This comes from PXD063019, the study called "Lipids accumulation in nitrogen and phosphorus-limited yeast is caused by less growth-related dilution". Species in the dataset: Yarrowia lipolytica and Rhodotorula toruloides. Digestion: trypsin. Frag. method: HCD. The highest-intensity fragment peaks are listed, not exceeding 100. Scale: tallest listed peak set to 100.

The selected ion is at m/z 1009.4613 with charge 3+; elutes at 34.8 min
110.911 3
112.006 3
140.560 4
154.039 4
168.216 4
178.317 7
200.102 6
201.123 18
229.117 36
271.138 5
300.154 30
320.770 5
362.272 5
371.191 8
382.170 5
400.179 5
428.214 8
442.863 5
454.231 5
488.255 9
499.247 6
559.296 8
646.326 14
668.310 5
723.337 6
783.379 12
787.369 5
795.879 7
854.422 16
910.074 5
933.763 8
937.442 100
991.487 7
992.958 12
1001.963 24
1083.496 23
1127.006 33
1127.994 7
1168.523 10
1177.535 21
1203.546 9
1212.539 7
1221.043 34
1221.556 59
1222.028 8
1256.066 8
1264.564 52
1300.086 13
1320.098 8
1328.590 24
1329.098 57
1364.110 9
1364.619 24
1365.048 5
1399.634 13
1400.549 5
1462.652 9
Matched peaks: 488.255: y6, 559.296: y7, 646.326: y8, 783.379: y9, 854.422: y10, 991.487: y11, 795.879: y16 2+, 937.442: y18 2+, 1001.963: y19 2+, 1083.496: y20 2+, 1127.006: y21 2+, 1177.535: y22 2+, 1221.043: y23 2+, 1264.564: y24 2+, 1300.086: y25 2+, 1328.590: y26 2+, 1364.110: y27 2+, 1399.634: y28 2+, 229.117: b2, 300.154: b3, 371.191: b4, 428.214: b5, 499.247: b6, 723.337: y15-NH3 2+, 787.369: y16-NH3 2+, 992.958: y19-H2O 2+, 1168.523: y22-H2O 2+, 1212.539: y23-NH3 2+, 1256.066: y24-NH3 2+, 1320.098: y26-NH3 2+, 201.123: a2, 200.102: internal AAG, 271.138: internal AAGA, 668.310: internal PWQQQ, 1329.098: y26 2+ isotope, 1364.619: y27 2+ isotope
Top hit: VEAAGASSTSYEPWQQQQSHAHSAGGAAGR (confidence 99%)
Modified residues: none
Calculated mass: 3025.3663 Da
Explained intensity: 80%
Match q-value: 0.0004
Neutral mass: 3025.362 Da
Residues whose order the peaks leave open: V1-E2, P13-W14, Q15-S19, G25-R30